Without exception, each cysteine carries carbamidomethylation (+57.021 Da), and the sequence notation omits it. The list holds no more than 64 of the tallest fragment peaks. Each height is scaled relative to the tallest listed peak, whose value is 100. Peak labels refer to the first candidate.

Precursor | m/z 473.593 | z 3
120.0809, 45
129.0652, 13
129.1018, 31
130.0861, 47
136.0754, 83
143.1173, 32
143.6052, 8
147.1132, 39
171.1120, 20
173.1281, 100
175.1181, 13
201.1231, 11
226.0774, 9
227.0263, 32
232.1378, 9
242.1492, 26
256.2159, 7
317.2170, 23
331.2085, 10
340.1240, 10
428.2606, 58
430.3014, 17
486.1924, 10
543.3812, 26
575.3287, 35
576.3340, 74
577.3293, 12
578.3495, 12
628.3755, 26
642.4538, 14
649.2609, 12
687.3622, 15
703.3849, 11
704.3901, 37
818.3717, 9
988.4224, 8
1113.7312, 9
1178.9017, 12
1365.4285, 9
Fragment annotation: imm. Y at 136.0754 | y1-NH3 at 130.0861 | y1 at 147.1132 | y1-H2O at 129.1018 | y5 at 543.3812 | y3 at 317.2170 | y4 at 430.3014 | y6 at 642.4538 | b5 at 649.2609 | b3-NH3 at 340.1240 | b4 at 486.1924
Best candidate: QNNEYQVLLGIK
How sure: very high, 99%
Chemical formula: C63H103N17O20
Calculated monoisotopic mass: 1417.7565 Da
Intensity explained: 32%
Cleavages seen: 7 of 11
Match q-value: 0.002
Protein match: Keratin, type I cytoskeletal 23 (KRT23, Q9C075)
Protein positions: 350-361
Species: Homo sapiens
Stretches of unproven order: Q1-E4, G10-I11

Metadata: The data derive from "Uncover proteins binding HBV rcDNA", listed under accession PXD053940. Species of origin: Homo sapiens. Biotinylated HBV rcDNA on streptavidin magnetic beads incubated 5 min with HepG2-NTCP-K7 extract; washed, proteins eluted in 8 M urea, digested; LC-MS/MS on Orbitrap Exploris 480. The peptides result from digestion with trypsin. Note that the data were acquired on Orbitrap Exploris 480 with HCD fragmentation.